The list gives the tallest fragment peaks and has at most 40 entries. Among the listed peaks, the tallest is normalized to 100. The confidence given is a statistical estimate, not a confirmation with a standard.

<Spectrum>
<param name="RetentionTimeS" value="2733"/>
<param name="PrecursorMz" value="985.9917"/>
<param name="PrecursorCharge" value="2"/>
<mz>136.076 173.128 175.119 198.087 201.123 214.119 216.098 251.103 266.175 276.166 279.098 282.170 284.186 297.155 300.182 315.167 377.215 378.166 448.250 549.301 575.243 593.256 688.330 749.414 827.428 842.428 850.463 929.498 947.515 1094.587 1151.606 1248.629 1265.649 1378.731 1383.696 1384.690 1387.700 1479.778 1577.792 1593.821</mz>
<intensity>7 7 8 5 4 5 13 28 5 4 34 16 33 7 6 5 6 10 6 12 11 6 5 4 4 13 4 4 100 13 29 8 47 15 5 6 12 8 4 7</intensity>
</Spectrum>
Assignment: DYVNTLNGFPTTVTATTR
Match confidence: 99%
Elemental formula: C86H135N23O30; Share of listed intensity explained: 80%; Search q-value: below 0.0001; From protein: Lipoprotein (MXAN_7039, Q1CWS1); Residues: 98-115; Taxon: Myxococcus xanthus
Interpreted peaks: 136.08 (Imm-Y); 173.13 (internal-TV-CO); 175.12 (y1); 198.09 (internal-NT-H2O); 201.12 (internal-TV); 214.12 (internal-VN); 216.10 (internal-NT); 251.10 (a2); 276.17 (y2); 279.10 (b2); 297.16 (internal-VNT-H2O); 315.17 (internal-VNT); 377.22 (y3); 378.17 (b3); 448.25 (y4); 549.30 (y5); 575.24 (b5-H2O); 593.26 (b5); 688.33 (b6-H2O); 749.41 (y7); 850.46 (y8); 929.50 (y9-H2O); 947.52 (y9); 1094.59 (y10); 1151.61 (y11); 1248.63 (y12-NH3); 1265.65 (y12); 1378.73 (y13); 1479.78 (y14); 1593.82 (y15)

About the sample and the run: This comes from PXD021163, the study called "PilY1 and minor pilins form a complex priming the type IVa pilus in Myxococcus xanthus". The sample analysed here came from Myxococcus xanthus DK 1622. Experimental condition: strain: DK1622 derivative. The protease here was trypsin. The instrument was Q Exactive.